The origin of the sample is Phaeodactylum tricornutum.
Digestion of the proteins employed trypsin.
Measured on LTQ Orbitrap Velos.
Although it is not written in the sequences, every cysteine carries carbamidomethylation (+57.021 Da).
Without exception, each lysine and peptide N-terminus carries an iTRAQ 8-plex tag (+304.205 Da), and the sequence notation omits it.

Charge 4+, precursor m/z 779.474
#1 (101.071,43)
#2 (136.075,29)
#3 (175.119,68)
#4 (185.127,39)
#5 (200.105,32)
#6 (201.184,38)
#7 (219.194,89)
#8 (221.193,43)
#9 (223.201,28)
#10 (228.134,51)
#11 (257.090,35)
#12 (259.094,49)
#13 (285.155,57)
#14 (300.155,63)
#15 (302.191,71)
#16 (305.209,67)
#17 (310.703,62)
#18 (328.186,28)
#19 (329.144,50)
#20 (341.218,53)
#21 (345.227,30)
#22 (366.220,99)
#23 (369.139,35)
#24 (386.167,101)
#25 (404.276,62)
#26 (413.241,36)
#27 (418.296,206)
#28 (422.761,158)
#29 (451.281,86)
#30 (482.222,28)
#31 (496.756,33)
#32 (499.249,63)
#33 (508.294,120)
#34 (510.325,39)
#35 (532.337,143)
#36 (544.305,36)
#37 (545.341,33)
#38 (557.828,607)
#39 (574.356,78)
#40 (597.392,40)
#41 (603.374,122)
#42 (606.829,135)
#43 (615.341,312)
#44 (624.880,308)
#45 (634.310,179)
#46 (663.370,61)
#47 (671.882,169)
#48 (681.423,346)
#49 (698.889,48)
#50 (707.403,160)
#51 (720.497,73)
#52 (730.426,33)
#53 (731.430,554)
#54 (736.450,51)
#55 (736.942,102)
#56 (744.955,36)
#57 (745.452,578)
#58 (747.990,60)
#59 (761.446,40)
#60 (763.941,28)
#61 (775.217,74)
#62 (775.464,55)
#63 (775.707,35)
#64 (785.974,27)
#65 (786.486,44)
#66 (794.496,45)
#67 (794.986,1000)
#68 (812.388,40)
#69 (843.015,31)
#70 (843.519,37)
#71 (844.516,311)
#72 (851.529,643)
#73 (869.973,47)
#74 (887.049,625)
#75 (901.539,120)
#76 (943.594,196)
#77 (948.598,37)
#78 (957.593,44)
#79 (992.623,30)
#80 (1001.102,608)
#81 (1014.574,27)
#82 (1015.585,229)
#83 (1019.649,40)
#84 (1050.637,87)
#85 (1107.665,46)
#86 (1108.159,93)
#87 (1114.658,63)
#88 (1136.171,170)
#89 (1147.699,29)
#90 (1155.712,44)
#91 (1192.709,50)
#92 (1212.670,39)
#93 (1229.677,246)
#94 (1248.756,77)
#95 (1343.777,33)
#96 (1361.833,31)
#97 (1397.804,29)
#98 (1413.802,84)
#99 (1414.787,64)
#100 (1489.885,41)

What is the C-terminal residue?
Arginine, i.e. R.

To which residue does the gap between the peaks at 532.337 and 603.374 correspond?
Observed 71.037, residue mass 71.037, matched to alanine (A).

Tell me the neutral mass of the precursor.
Applying (m/z − 1.00728) × 4 yields 3113.867 Da.

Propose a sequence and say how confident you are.
INAQLGNVDLAIVQLTQALDLKR - fairly confident

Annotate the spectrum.
immonium Q at 101.07; y1 at 175.12; internal LA at 185.13; internal VQ at 228.13; internal LGN at 285.16; internal DLA at 300.16; internal VDL at 328.19; internal NVD at 329.14; internal IVQ at 341.22; internal GNVD at 386.17; internal DLAI at 413.24; b1 at 418.30; y6²⁺ at 510.33; b2 at 532.34; y7²⁺ at 574.36; b3 at 603.37; y8²⁺ at 624.88; y9²⁺ at 681.42; y3 at 720.50; b4 at 731.43; y10-H2O²⁺ at 736.45; y10-NH3²⁺ at 736.94; y10²⁺ at 745.45; prec-NH3⁴⁺ at 775.22; prec-NH3⁴⁺ iso1 at 775.46; y11-H2O²⁺ at 785.97; y11²⁺ at 794.99; y12-NH3²⁺ at 843.02; y12-NH3²⁺ iso1 at 843.52; b5 at 844.52; y12²⁺ at 851.53; y13²⁺ at 887.05; b6 at 901.54; y14²⁺ at 943.59; y5 at 948.60; y15²⁺ at 1001.10; b7 at 1015.59; y6 at 1019.65; y16²⁺ at 1050.64; y17²⁺ at 1107.67; y17²⁺ iso1 at 1108.16; b8 at 1114.66; y18²⁺ at 1136.17; y7 at 1147.70; y19²⁺ at 1192.71; b9 at 1229.68; y8 at 1248.76; y9 at 1361.83; b11 at 1413.80; y10 at 1489.89

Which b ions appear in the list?
b1, b2, b3, b4, b5, b6, b7, b8, b9 and b11.